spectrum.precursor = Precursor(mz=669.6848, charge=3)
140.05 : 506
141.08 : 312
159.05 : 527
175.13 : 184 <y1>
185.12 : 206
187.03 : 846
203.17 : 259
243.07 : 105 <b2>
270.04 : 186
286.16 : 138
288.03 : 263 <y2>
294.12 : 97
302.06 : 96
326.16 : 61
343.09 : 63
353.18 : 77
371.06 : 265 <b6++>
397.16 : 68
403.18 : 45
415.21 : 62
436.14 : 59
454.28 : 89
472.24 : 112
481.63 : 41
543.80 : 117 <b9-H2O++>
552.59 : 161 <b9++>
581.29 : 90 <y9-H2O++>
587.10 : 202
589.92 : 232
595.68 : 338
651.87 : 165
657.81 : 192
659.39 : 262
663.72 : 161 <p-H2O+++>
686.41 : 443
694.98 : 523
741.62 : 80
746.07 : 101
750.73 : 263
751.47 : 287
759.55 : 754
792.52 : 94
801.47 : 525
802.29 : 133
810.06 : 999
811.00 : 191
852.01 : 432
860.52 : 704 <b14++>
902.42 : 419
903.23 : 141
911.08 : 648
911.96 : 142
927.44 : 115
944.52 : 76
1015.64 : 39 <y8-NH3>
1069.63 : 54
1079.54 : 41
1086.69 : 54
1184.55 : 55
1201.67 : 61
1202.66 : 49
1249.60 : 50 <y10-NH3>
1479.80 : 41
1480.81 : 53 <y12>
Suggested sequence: ELHFTLSM(ox)EVFLQQLR [0.90]
Modifications: oxidation on M8; Formula: C91H143N23O26S; Theoretical neutral mass: 2006.0295 Da; Bonds covered: 6 of 15; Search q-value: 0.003; Source protein: DmX-like protein 1 (Dmxl1, Q6PNC0); Protein's organism: Mus musculus

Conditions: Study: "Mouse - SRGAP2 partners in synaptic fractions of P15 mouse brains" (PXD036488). The sample originates from Mus musculus. The study identifies proteins that form complexes with SRGAP2 in developing synapses. Conditions of this sample: strain: Swiss; material: brain synaptic membrane fraction; time: postnatal day 15; extract: co-immunoprecipitation, on-bead tryptic digest. The enzyme used for digestion was trypsin. Setup: Orbitrap Fusion, HCD. MS2 resolution: low (0.5 m/z tolerance).